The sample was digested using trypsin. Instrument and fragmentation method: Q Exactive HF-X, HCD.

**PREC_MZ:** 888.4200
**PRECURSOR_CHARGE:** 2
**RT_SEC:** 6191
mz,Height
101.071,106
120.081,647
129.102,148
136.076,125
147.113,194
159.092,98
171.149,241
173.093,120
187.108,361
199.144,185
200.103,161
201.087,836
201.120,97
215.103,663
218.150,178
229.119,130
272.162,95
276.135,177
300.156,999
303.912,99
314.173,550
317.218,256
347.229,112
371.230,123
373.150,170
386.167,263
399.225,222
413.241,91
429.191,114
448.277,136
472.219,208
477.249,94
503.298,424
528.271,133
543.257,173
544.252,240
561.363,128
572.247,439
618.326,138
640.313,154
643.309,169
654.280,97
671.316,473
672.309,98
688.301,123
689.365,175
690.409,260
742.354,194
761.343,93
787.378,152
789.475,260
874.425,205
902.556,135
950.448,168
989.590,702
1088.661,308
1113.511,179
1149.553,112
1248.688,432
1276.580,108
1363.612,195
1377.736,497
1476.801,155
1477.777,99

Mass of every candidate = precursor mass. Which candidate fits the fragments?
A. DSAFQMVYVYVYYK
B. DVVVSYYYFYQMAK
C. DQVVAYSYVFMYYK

Pick B, DVVVSYYYFYQMAK. Count of matched b and y ions: 2 for A, 12 for B and 1 for C.

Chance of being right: 99%
Identified fragments: 101.071 -> immonium Q; 120.081 -> immonium F; 129.102 -> y1-H2O; 136.076 -> immonium Y; 147.113 -> y1; 187.108 -> a2; 215.103 -> b2; 218.150 -> y2; 314.173 -> b3; 413.241 -> b4; 477.249 -> y4; 640.313 -> y5; 787.378 -> y6; 950.448 -> y7; 1113.511 -> y8; 1276.580 -> y9; 1363.612 -> y10